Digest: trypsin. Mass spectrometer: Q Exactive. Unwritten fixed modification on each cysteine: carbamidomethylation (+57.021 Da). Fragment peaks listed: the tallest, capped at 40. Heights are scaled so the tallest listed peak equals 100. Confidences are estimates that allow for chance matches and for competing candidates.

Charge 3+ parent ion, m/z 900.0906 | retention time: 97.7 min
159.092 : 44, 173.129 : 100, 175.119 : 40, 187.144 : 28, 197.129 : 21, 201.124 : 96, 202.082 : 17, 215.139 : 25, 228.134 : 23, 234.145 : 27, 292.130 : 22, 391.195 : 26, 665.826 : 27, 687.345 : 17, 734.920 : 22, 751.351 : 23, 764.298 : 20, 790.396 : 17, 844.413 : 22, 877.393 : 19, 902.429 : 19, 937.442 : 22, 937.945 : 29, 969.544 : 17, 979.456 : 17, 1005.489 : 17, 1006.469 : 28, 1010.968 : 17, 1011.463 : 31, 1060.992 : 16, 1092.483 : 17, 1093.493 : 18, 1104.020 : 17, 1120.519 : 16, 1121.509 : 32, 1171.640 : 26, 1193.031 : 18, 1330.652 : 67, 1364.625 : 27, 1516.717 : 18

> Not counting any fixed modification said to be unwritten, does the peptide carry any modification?
Yes, the peptide is modified: oxidation on M7.

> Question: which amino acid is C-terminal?
Residue: arginine (R).

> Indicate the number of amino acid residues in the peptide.
24 amino acid residues.

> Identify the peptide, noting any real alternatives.
1. SLLNSYM[Oxidation]ADATGQPLDKIEEDTDR - 99%

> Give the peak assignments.
mz,ion
175.119,y1
391.195,y3
877.393,y7
1005.489,y8
1120.519,y9
1330.652,y11
665.826,y11(2+)
844.413,y15(2+)
937.442,y17(2+)
1010.968,y18(2+)
1092.483,y19(2+)
1193.031,y21(2+)
201.124,b2
902.429,b17-18(2+)
173.129,a2
202.082,int NS
228.134,int LN
937.945,y17(2+) M+1
1011.463,y18(2+) M+1

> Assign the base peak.
The signal at m/z 173.129 corresponds to a2, namely the first 2 residues (SL), charge 1+, minus CO.

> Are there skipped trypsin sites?
n = 1; after K17.

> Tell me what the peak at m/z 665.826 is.
The ion observed at m/z 665.826 is y11(2+). It represents the last 11 residues (PLDKIEEDTDR), charge 2+.